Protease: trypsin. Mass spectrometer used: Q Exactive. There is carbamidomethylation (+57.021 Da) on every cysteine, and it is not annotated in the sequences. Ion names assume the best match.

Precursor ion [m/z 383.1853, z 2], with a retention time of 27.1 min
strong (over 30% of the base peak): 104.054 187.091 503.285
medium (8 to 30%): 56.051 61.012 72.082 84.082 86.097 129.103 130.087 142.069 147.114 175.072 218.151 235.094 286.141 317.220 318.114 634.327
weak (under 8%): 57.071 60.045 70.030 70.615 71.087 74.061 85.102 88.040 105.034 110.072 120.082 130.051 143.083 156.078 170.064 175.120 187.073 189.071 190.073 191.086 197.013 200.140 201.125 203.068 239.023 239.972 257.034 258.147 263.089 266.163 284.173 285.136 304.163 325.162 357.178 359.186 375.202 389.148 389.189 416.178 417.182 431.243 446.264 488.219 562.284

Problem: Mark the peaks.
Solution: y1 +K = 147.114, y2 +A = 218.151, y3 +V = 317.220, y4 +E = 446.264, y5 +G = 503.285, y6 +M = 634.327, b2 +MM = 263.089, y1-H2O = 129.103, y1-NH3 = 130.087, y2-H2O = 200.140, y2-NH3 = 201.125, a2 = 235.094, internal-GE = 187.073, internal-MG = 189.071, internal-GEV = 286.141, internal-MGE = 318.114, internal-GEVA = 357.178, internal-MGEV = 417.182, imm. V = 72.082, imm. K-NH3 = 84.082, imm. M = 104.054

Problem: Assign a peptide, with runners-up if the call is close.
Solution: MMGEVAK - 0.99